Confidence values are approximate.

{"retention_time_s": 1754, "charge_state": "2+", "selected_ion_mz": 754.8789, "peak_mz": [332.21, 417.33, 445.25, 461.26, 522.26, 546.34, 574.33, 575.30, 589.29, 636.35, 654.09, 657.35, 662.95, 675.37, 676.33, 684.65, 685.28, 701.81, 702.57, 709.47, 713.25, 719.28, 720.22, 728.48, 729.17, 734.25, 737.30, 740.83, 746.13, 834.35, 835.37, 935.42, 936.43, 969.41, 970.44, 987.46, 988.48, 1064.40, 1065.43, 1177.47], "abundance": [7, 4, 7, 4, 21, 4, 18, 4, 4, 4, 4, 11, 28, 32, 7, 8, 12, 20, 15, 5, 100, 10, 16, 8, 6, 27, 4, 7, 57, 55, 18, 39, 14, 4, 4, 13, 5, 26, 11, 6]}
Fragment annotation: y4+ = 522.26; y5+ +N = 636.35; y6+ +T = 737.30; y7+ +P = 834.35; y8+ +T = 935.42; y9+ +E = 1064.40; y10+ +I = 1177.47; y10++ = 589.29; y11++ +F = 662.95; b3+ +AIF = 332.21; b4+ +I = 445.25; b5+ +E = 574.33; b6+ +T = 675.37; b9+ +PTN = 987.46; y6-NH3+ = 720.22; b6-H2O+ = 657.35; b9-H2O+ = 969.41; b9-NH3+ = 970.44; a4+ = 417.33; a5+ = 546.34; y6-H2O+ or y12++ = 719.28; p-H2O++ = 746.13; b5+ isotope = 575.30; b6+ isotope = 676.33; y7+ isotope = 835.37; y8+ isotope = 936.43; b9+ isotope = 988.48; y9+ isotope = 1065.43
Best match: AIFIETPTNPM[+15.9949]MK - 50% or AIFIETPTNPMM[+15.9949]K - 50%
The fragments leave the site open.
Neutral mass: 1507.743 Da

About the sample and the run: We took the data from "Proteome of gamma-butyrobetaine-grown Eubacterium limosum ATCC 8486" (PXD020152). Sample origin: Eubacterium limosum. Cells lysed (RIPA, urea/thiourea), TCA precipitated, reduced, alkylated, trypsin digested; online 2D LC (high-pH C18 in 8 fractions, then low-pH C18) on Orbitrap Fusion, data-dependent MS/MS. Protease used: trypsin. Note that the instrument was Orbitrap Fusion. MS2 resolution: low (0.5 m/z tolerance).